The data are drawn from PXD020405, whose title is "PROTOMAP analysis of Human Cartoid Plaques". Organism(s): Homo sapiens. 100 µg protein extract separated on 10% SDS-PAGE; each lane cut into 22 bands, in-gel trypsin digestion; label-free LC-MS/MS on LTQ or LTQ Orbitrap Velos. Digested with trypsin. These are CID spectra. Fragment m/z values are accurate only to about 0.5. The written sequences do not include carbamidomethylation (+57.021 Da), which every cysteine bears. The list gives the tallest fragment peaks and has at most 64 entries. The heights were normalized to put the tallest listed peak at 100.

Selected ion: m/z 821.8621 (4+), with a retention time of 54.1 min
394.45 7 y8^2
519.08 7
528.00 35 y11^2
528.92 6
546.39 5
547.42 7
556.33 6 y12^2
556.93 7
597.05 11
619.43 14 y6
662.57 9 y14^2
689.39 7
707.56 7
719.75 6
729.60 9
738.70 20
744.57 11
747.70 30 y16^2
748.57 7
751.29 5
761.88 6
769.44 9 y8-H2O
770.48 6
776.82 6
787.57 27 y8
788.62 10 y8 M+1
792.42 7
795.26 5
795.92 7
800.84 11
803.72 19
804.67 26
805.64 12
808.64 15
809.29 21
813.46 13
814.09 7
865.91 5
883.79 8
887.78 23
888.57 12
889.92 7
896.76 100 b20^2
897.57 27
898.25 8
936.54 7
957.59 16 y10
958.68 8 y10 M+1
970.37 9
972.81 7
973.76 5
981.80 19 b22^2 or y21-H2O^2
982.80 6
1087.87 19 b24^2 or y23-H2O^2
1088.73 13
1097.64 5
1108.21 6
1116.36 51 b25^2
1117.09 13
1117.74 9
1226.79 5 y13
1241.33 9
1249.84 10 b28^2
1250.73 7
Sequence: GPAGP[Oxidation]P[Oxidation]GGP[Oxidation]GDKGDPGEDGQP[Oxidation]GPDGPP[Oxidation]GPAGTTGQR
Match confidence: 10%
Close rivals: GP[Oxidation]AGPP[Oxidation]GGP[Oxidation]GDKGDPGEDGQP[Oxidation]GPDGPP[Oxidation]GPAGTTGQR (10%); GPAGP[Oxidation]P[Oxidation]GGPGDKGDP[Oxidation]GEDGQP[Oxidation]GPDGPP[Oxidation]GPAGTTGQR (10%); GP[Oxidation]AGPP[Oxidation]GGPGDKGDP[Oxidation]GEDGQP[Oxidation]GPDGPP[Oxidation]GPAGTTGQR (10%)
Measured neutral mass: 3283.419 Da